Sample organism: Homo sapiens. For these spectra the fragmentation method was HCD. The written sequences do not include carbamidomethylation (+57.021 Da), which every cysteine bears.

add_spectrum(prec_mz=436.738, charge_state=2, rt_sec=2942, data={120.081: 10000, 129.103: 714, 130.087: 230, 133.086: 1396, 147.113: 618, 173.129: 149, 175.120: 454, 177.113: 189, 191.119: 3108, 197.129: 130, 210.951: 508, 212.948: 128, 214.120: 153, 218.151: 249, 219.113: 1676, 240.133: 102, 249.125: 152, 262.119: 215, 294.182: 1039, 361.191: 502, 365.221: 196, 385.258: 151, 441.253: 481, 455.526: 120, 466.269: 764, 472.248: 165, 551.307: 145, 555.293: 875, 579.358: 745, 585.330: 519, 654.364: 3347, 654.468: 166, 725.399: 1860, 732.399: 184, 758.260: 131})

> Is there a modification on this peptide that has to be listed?
No modifications to list.

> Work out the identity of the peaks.
147.113 -> y1 +K | 294.182 -> y2 +F | 441.253 -> y3 +F | 555.293 -> y4 +N | 654.364 -> y5 +V | 725.399 -> y6 +A | 219.113 -> b2 +FA | 129.103 -> y1-H2O | 130.087 -> y1-NH3 | 191.119 -> a2 | 214.120 -> internal VN | 262.119 -> internal NF | 361.191 -> internal VNF | 120.081 -> Imm-F

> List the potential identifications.
FAVNFFK (prob. 99%)

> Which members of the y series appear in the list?
y1, y2, y3, y4, y5 and y6.

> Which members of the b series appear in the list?
b2.